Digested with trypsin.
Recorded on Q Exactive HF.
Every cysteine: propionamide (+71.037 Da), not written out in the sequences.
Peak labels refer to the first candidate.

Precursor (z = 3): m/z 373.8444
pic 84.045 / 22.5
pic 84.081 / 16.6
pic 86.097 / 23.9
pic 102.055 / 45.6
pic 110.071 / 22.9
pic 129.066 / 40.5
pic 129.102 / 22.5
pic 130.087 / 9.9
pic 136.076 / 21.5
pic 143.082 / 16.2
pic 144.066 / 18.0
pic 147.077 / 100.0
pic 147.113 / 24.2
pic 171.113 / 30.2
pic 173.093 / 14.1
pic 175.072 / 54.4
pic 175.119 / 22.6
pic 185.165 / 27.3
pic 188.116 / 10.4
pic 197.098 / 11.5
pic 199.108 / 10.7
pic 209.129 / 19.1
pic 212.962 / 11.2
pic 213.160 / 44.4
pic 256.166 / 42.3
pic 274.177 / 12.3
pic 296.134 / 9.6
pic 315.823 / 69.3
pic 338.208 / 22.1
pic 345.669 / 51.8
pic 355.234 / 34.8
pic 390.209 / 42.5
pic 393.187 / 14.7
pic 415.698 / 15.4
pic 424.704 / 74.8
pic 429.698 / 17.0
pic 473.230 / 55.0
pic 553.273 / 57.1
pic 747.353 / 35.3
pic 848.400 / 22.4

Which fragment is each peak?
mz,ion
84.045,imm Q-17
110.071,imm H
136.076,imm Y
147.077,a2
171.113,internal PT-28
175.072,b2
175.119,y1
199.108,internal PT
296.134,internal TGH
315.823,y8^3+
345.669,y5^2+
390.209,y3
393.187,internal PTGH
415.698,y7-18^2+
424.704,y7^2+
473.230,y8^2+
553.273,y4
747.353,y6
848.400,y7

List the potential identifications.
1) SSPTGHYSQR, probability 99%